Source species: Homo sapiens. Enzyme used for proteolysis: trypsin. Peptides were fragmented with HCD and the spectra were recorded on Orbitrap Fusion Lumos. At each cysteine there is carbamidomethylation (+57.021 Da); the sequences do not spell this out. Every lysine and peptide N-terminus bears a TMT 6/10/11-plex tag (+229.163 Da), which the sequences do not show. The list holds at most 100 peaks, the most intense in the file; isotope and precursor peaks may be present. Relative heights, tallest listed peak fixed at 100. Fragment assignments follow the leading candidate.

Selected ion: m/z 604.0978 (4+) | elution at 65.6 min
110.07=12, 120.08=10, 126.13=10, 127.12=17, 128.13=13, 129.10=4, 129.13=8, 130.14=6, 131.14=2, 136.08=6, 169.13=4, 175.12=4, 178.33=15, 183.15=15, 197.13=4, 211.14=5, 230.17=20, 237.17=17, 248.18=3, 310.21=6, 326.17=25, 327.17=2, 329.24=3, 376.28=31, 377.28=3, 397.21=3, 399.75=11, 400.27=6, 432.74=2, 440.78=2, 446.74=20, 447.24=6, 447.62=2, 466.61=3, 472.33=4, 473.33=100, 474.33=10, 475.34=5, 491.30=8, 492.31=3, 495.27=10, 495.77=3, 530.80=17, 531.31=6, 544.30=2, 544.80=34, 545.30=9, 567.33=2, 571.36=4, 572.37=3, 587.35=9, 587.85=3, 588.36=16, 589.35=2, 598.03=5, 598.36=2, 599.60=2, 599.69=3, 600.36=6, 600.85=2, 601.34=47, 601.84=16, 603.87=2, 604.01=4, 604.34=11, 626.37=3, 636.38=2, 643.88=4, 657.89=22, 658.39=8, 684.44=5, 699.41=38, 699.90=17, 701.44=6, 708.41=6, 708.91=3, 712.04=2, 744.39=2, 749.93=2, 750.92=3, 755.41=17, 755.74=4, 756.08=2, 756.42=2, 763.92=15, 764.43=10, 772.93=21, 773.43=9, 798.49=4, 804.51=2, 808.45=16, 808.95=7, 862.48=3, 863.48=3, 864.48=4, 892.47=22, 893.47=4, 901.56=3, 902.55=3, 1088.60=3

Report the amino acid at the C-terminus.
K, lysine.

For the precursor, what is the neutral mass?
Neutral mass: 2412.362 Da; formula: (m/z − 1.00728) × 4.

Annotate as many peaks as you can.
{"376.28": "y1 +K", "473.33": "y2 +P", "237.17": "y2^2", "588.36": "y3 +N(+0.98)", "701.44": "y4 +L", "798.49": "y5 +P", "399.75": "y5^2", "329.24": "b1 +V", "400.27": "b2 +A", "626.37": "b4 +PE", "755.41": "b5 +E", "892.47": "b6 +H", "446.74": "b6^2", "495.27": "b7^2 +P", "1088.60": "b8 +V", "544.80": "b8^2", "601.34": "b9^2 +L", "657.89": "b10^2 +L", "708.41": "b11^2 +T", "772.93": "b12^2 +E", "808.45": "b13^2 +A", "699.41": "b11-18^2", "763.92": "b12-18^2", "864.48": "a6", "599.60": "p-18^4", "169.13": "PV-28 internal", "183.15": "PL-28 internal", "197.13": "PV internal", "211.14": "PL internal", "310.21": "PVL internal", "326.17": "PLN(+0.98) internal", "397.21": "APLN(+0.98) internal", "110.07": "immonium H", "230.17": "cleaved tag", "126.13": "reporter", "127.12": "reporter", "128.13": "reporter", "129.13": "reporter", "130.14": "reporter", "131.14": "reporter", "327.17": "PLN(+0.98) internal+i", "377.28": "y1+i", "447.24": "b6^2+i", "474.33": "y2+i", "495.77": "b7^2+i", "545.30": "b8^2+i", "601.84": "b9^2+i", "658.39": "b10^2+i", "699.90": "b11-18^2+i", "708.91": "b11^2+i", "756.42": "b5+i", "764.43": "b12-18^2+i", "773.43": "b12^2+i", "808.95": "b13^2+i", "893.47": "b6+i"}

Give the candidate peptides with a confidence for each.
1. VAPEEHPVLLTEAPLN(+0.98)PK (prob. 0.99)